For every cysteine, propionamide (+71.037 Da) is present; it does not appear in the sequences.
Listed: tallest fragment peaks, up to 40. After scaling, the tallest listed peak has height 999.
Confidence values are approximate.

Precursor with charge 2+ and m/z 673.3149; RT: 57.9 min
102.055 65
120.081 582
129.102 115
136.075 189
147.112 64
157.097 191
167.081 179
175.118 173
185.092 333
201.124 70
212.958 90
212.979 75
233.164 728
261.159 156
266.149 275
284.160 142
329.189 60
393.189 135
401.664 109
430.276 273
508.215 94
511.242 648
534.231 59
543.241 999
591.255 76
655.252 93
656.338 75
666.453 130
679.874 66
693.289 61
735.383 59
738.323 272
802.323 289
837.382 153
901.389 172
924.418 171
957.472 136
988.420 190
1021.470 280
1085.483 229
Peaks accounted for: y(1) at 175.12, y(3) at 393.19, y(4) at 508.22, y(5) at 655.25, y(6) at 802.32, y(6)^2 at 401.66, y(7) at 901.39, y(8) at 988.42, y(9) at 1085.48, y(9)^2 at 543.24, b(2) at 261.16, y(5)-CH4SO at 591.26, y(6)-CH4SO at 738.32, y(8)-CH4SO at 924.42, y(9)-CH4SO at 1021.47, y(9)-CH4SO^2 at 511.24, y(9)-H2O^2 at 534.23, a(2) at 233.16, internal PS-CO at 157.10, internal PS-H2O at 167.08, internal PS at 185.09, internal PSV-H2O at 266.15, internal PSV at 284.16, internal PSVFM[Oxidation]D at 693.29, imm F at 120.08
Candidates, best first:
1. FLPSVFM[Oxidation]DAM[Oxidation]R - 99%
Mods: oxidation on M7 and oxidation on M10
Theoretical neutral mass: 1344.6206 Da
Matched intensity: 80%
Backbone bonds with an ion: 8 of 10
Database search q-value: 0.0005
Protein: DnaJ heat shock protein family (Hsp40) member C13 (DNAJC13, A0AAA9SZH0)
Residues: 1958-1968
Organism: Bos taurus
Measured neutral mass: 1344.615 Da
Residues the ladder does not order: F1-L2, A9-M10

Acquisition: Sample source (organism): Bos taurus. Proteolysis was carried out with trypsin. Mass spectrometer: Q Exactive HF.